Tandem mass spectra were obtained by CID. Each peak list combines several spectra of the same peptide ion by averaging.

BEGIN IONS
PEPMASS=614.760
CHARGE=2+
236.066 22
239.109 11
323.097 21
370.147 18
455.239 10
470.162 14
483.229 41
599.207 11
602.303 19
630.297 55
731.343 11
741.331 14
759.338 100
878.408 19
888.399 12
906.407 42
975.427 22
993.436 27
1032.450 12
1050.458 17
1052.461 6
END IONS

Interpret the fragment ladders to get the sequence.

The precursor ion (m/z 614.760, charge 2+) has a neutral mass of 1227.505 Da.

y fragments, read from the C-terminus, starting with one water and one proton (19.018):
y2 236.066: +217.048 = a gap (could be C + N, in either order)
y3 323.097: +87.031 = S
y4 470.162: +147.065 = F
y5 599.207: +129.045 = E
How far from the last y ion to MH+? 629.31 = a stretch of undetermined residues

Start at 1.007 (a proton) and follow the b series from the N-terminus:
b2 239.109: +238.102 = a gap (could be H + T, in either order)
b3 370.147: +131.038 = M
b4 483.229: +113.082 = L/I
b5 630.297: +147.068 = F
b6 759.338: +129.041 = E
b7 906.407: +147.069 = F
b8 993.436: +87.029 = S
b9 1050.458: +57.022 = G
MH+ - H2O - last b ion: 160.04 = a gap (could be C + G, in either order)

The steps fix [238.102]MLFEFSG[160.04], where a mass stands for residues that they leave open. Read L as L or I.

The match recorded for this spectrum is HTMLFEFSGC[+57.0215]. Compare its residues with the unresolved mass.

- HT: calculated 238.107, observed 238.102
- C[+57.0215]: calculated 160.031, observed 160.04
Its calculated mass is 1227.505 Da, and the precursor gives 1227.505.

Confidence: 99%
Annotation: 236.07 y2 | 323.10 y3 | 470.16 y4 | 599.21 y5 | 239.11 b2 | 370.15 b3 | 483.23 b4 | 630.30 b5 | 759.34 b6 | 906.41 b7 | 993.44 b8 | 1050.46 b9 | 741.33 b6-H2O | 888.40 b7-H2O | 975.43 b8-H2O | 1032.45 b9-H2O | 455.24 a4 | 602.30 a5 | 731.34 a6 | 878.41 a7